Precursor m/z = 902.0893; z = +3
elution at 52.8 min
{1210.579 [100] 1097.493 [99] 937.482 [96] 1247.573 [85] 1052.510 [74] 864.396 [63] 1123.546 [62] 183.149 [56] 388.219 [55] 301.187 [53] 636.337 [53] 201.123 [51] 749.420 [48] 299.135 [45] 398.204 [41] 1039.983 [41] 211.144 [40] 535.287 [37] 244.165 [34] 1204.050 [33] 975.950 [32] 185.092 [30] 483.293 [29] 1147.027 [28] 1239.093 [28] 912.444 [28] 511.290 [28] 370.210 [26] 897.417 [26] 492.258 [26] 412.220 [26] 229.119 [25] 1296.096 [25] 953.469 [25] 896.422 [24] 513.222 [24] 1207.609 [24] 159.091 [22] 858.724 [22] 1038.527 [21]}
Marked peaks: no ion series assigned
Candidates, best first: none found

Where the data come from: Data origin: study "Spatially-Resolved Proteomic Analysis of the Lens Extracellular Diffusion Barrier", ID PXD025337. The sample originates from Bos taurus. Recorded for this sample: material: lens cortex (laser capture microdissected). Protein digestion was performed with trypsin. Instrument used: Q Exactive Plus. Fragmentation used: HCD.